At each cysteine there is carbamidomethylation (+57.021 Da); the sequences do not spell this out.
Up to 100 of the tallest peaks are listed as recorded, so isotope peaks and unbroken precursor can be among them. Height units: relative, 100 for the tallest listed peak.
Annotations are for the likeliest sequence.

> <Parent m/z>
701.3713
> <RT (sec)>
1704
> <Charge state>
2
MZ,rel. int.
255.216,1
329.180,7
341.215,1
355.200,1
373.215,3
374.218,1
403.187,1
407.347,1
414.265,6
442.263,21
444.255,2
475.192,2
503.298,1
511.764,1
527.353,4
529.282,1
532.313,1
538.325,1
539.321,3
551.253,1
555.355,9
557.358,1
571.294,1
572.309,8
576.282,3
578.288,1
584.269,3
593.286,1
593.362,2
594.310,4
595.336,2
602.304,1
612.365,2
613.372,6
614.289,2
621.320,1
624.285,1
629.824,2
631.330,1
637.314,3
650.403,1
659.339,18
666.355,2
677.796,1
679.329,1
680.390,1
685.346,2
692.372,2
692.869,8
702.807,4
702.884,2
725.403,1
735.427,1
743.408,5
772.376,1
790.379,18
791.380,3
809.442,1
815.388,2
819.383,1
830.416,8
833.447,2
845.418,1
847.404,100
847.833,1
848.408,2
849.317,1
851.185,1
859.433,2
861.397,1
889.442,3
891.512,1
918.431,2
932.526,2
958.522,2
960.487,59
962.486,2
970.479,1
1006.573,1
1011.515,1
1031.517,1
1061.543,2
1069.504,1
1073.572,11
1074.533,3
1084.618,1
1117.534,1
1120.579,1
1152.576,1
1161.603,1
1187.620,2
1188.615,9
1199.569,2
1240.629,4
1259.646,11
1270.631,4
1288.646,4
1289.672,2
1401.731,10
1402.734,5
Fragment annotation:
373.215: y3 +PTR
444.255: y4 +A
572.309: y5 +Q
659.339: y6 +S
790.379: y7 +M
847.404: y8 +G
960.487: y9 +L
1073.572: y10 +L
1187.620: y11 +N
594.310: y11(2+)
1288.646: y12 +T
329.180: b3 +LTN
442.263: b4 +L
555.355: b5 +L
612.365: b6 +G
743.408: b7 +M
355.200: y3-H2O
772.376: y7-H2O
1270.631: y12-H2O
538.325: b5-NH3
595.336: b6-NH3
725.403: b7-H2O
1011.515: b10-H2O
414.265: a4
527.353: a5
692.372: parent-H2O(2+)
692.869: parent-NH3(2+)
341.215: internal NLL
374.218: y3 M+1
791.380: y7 M+1
848.408: y8 M+1
Suggested sequence: LTNLLGMSQAPTR
Estimated probability: 99%
Runners-up: none
Modifications: none
Molecular formula: C59H104N18O19S
Error: -11.8 ppm
Explained intensity: 68%
Bond coverage: 10 of 12
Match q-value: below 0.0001
Protein match: Eukaryotic translation initiation factor 3 subunit A (TIF32, A0A9W4UKF9)
Position in protein: 379-391
Protein's organism: Periconia digitata
Stretches of unproven order: P11-R13

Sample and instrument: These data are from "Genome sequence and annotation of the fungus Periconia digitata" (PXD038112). The sample originates from Periconia digitata. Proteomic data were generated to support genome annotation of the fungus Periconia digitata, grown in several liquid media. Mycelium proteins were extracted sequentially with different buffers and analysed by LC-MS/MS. Sample details: strain: Y3 (CNCM I-4278); material: mycelium. The enzyme used for digestion was trypsin. Measured on timsTOF Pro.